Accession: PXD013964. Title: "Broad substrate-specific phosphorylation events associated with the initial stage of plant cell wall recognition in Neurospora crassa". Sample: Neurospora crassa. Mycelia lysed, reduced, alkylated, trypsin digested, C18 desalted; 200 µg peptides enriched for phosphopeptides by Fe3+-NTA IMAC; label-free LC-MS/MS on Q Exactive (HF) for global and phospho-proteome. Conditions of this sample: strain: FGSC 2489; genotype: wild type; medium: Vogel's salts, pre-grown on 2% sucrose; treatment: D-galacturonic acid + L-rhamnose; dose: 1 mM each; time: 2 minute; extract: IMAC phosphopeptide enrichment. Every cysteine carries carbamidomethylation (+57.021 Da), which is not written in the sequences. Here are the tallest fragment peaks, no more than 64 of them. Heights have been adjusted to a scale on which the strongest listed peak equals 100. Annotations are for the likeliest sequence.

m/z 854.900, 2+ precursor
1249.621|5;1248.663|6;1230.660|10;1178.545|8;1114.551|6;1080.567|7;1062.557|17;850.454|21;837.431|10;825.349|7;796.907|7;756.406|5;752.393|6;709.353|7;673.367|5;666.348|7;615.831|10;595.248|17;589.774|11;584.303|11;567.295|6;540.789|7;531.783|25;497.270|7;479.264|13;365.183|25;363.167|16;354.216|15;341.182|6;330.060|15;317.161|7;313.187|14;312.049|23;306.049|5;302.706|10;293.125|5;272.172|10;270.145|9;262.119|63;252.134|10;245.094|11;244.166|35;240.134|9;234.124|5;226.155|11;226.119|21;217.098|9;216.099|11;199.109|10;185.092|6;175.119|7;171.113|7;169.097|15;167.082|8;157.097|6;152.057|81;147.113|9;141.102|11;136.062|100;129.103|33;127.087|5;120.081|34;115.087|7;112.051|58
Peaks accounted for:
| m/z | ion |
|---|---|
| 147.11 | y_1 +K |
| 244.17 | y_2 +P |
| 595.25 | y_5 +PSS[Phospho] |
| 825.35 | y_7 +TE |
| 1178.55 | y_10 +PQK |
| 589.77 | y_10^2 |
| 262.12 | b_2 +FN |
| 363.17 | b_3 +T |
| 1114.55 | b_10 |
| 129.10 | y_1-H2O |
| 226.16 | y_2-H2O |
| 313.19 | y_3-H3PO4 |
| 497.27 | y_5-H3PO4 |
| 1080.57 | y_10-H3PO4 |
| 540.79 | y_10-H3PO4^2 |
| 1248.66 | y_12-H3PO4 |
| 245.09 | b_2-NH3 |
| 234.12 | a_2 |
| 252.13 | internal-TPA-H2O |
| 270.15 | internal-TPA |
| 354.22 | internal-PQK |
| 584.30 | internal-PQKTE |
| 120.08 | imm F |
Interpretation: FNTPAPQKTEPSS[Phospho]PK (90%); FNTPAPQKTEPS[Phospho]SPK (5%)
Too few site-determining ions to place the modification firmly.
Theoretical neutral mass: 1707.7869 Da
Bond coverage: 7 of 14
Observed mass: 1707.785 Da